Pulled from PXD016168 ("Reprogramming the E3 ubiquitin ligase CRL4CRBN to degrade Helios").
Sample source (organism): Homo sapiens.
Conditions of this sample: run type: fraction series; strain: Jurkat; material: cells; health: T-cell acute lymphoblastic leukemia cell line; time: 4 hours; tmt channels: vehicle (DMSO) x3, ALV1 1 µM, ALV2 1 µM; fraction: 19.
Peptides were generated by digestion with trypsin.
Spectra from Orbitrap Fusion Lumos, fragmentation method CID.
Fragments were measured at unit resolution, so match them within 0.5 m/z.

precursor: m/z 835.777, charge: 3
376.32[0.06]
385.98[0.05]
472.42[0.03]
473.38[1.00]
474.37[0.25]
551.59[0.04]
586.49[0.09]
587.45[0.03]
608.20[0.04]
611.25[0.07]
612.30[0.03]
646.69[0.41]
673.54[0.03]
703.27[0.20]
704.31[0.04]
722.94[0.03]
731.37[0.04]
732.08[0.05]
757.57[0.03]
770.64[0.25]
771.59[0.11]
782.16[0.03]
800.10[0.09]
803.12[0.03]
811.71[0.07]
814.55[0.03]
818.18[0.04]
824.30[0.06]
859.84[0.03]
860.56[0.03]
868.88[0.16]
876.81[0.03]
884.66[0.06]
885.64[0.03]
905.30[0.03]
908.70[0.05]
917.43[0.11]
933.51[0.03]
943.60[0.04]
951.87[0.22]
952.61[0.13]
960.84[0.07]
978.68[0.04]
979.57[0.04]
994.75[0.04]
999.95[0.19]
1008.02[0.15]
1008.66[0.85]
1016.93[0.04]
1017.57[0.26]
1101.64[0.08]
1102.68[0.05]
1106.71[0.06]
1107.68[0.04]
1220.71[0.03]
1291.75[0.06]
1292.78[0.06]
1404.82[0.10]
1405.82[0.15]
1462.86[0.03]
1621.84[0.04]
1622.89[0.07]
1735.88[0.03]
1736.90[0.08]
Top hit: (tmt)-SSEGLQFQNALGC(cam)NPSLPK(tmt)
Est. probability: 0.99
Mods: a TMT 6/10/11-plex tag on the N-terminus, carbamidomethylation on C13 and a TMT 6/10/11-plex tag on K19
Molecular formula: C103[13C]8H179N27[15N]2O34S
Calculated monoisotopic mass: 2504.3099 Da
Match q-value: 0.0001
Protein: Zinc finger protein 40 (HIVEP1, P15822)
Organism: Homo sapiens
Order taken from the database: S1-Q8, P18-K19
Peak identities: y5++ = 385.98, y2 = 473.38, y2 M+1 = 474.37, y3 = 586.49, y3 M+1 = 587.45, b10++ = 646.69, y4 = 673.54, b11++ or b5 = 703.27, b12++ = 731.37, y5 = 770.64, y5 M+1 = 771.59, b6-NH3 = 814.55, b14++ = 868.88, y6 = 884.66, y6 M+1 = 885.64, b15++ = 917.43, b16-H2O++ or b16-NH3++ = 951.87, b17-H2O++ = 1008.02, y8 = 1101.64, y8 M+1 = 1102.68, b8 = 1106.71, b8 M+1 = 1107.68, b9 = 1220.71, b10 = 1291.75, b10 M+1 = 1292.78, b11 = 1404.82, b13 = 1621.84, b14 = 1735.88